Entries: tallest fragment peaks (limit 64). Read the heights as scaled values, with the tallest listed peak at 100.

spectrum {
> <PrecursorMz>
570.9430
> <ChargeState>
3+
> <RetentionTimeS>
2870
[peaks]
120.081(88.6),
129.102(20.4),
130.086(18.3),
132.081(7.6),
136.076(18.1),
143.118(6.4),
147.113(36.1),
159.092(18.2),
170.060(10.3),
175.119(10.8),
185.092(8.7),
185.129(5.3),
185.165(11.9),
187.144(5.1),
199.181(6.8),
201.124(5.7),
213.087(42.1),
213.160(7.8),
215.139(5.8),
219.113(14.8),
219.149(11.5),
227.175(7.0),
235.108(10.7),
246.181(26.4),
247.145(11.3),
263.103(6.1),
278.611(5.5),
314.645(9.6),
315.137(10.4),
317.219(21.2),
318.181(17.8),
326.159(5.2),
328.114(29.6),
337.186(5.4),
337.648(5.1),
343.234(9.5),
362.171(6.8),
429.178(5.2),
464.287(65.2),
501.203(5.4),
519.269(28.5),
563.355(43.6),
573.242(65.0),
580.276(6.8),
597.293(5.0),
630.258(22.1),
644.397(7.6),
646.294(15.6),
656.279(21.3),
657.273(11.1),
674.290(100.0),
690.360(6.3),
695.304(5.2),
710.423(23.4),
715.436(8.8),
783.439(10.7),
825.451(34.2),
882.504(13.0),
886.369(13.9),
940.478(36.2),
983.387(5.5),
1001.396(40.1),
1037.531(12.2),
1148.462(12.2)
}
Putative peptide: WRDDTPDDFVFAVK, confident
Modifications: none
Calculated monoisotopic mass: 1709.8049 Da
Matched intensity: 79%
Backbone bonds with an ion: 10 of 13
Measured neutral mass: 1709.807 Da
Residues whose order the peaks leave open: W1-D4
Identified fragments:
ion	m/z
Imm-F	120.081
y1-H2O	129.102
y1-NH3	130.086
y1	147.113
Imm-W	159.092
int. PD-CO	185.092
int. PD	213.087
int. FA	219.113
int. FV-CO	219.149
int. DF-CO	235.108
y2	246.181
int. FV	247.145
int. DF	263.103
b4-NH3++	278.611
y3	317.219
int. VFA	318.181
b2-NH3	326.159
int. PDD	328.114
b5++	337.648
int. DFV	362.171
y4	464.287
b8++	501.203
y9++	519.269
y5	563.355
b4	573.242
a5	646.294
b5-H2O	656.279
b5	674.290
y6	710.423
y7	825.451
b7	886.369
y8	940.478
b8-H2O	983.387
b8	1001.396
y9	1037.531
b9	1148.462

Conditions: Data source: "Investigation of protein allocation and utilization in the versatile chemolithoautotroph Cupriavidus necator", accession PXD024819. The sample was sourced from Cupriavidus necator H16. Sample details: strain: H16 (DSM 428); genome: GCA_000009285.2; material: whole cells; setting: chemostat steady state; medium: minimal medium, ammonium limitation (fructose carbon source); dilution rate: 0.25 per hour. The protease here was trypsin. Fragmentation by HCD; spectra measured on Q Exactive HF.